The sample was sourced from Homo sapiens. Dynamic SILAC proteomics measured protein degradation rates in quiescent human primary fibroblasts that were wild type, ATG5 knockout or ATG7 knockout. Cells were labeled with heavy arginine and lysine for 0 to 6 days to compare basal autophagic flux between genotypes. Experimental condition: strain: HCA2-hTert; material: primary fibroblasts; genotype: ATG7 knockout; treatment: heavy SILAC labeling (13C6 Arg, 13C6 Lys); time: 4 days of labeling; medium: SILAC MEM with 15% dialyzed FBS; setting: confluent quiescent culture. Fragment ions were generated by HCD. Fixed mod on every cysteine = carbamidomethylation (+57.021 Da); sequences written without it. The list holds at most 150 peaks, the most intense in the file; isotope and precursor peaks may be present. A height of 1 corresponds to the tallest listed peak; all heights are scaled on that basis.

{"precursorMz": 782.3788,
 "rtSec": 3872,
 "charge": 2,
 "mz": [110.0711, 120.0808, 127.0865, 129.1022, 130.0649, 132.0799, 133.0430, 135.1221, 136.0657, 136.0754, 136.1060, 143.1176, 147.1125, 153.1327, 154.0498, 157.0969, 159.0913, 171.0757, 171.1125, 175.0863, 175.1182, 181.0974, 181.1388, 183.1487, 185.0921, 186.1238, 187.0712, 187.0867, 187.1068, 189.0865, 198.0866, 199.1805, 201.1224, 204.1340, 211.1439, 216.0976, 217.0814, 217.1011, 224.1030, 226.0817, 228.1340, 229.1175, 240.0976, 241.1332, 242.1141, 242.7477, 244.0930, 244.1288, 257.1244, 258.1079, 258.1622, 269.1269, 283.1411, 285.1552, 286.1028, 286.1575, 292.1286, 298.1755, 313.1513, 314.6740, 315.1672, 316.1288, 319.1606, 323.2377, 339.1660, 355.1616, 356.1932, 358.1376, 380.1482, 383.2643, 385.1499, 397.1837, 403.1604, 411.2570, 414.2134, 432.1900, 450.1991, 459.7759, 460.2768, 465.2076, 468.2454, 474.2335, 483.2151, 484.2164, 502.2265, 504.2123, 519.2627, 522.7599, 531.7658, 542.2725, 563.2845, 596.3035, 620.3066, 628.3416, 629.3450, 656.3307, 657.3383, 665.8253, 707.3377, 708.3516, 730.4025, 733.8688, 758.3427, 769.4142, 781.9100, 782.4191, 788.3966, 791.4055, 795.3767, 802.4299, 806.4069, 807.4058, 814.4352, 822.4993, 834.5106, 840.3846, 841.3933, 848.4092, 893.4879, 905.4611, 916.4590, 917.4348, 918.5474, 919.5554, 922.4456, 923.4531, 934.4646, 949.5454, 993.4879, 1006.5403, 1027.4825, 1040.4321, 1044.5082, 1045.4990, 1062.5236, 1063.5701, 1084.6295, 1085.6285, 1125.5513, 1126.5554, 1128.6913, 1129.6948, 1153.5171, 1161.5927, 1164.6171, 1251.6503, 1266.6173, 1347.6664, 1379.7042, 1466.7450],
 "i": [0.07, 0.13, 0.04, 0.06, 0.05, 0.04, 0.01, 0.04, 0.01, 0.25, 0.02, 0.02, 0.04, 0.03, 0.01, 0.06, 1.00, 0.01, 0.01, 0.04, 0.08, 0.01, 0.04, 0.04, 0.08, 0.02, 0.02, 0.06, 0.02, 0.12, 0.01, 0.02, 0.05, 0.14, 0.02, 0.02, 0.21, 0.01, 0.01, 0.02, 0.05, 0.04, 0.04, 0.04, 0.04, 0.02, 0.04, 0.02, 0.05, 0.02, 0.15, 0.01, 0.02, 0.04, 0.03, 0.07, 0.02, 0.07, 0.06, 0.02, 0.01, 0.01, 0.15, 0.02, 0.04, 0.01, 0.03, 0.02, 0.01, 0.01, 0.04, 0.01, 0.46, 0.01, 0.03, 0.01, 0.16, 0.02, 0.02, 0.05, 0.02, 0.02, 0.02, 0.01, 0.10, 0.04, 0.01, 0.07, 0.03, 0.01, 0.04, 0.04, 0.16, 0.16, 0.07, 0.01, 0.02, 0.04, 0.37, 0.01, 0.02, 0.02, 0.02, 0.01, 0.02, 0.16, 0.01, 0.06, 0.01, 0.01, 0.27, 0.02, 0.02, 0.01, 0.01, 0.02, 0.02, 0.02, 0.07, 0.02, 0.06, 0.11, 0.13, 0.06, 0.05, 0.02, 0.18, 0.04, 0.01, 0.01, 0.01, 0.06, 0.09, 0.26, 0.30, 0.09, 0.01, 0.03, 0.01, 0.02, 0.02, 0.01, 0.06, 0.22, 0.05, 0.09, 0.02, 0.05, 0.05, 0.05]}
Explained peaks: 147.11 y1 +K; 204.13 y2 +G; 319.16 y3 +D; 450.20 y4 +M; 563.28 y5 +L; 620.31 y6 +G; 707.34 y7 +S; 806.41 y8 +V; 934.46 y9 +Q; 1062.52 y10 +Q; 531.77 y10²⁺; 1161.59 y11 +V; 1347.67 y12 +W; 217.08 b2 +SE; 403.16 b3 +W; 502.23 b4 +V; 758.34 b6 +QQ; 129.10 y1-H2O; 186.12 y2-H2O; 187.11 y2-NH3; 432.19 y4-H2O; 788.40 y8-H2O; 916.46 y9-H2O; 917.43 y9-NH3; 1044.51 y10-H2O; 1045.50 y10-NH3; 522.76 y10-H2O²⁺; 665.83 y12-NH3²⁺; 385.15 b3-H2O; 840.38 b7-NH3; 189.09 a2; 474.23 a4; 143.12 int. GL-CO; 171.11 int. GL; 228.13 int. VQ; 244.13 int. VSG; 257.12 int. QQ; 315.17 int. QVS; 316.13 int. EW; 356.19 int. VQQ; 414.21 int. WVQ; 542.27 int. WVQQ; 159.09 imm(W); 807.41 y8 iso1; 841.39 b7-NH3 iso1
Interpretation: SEWVQQVSGLMDGK (0.99)
Modified residues: none
Calculated mass: 1562.7399 Da
Error: +2.0 ppm
Explained intensity: 56%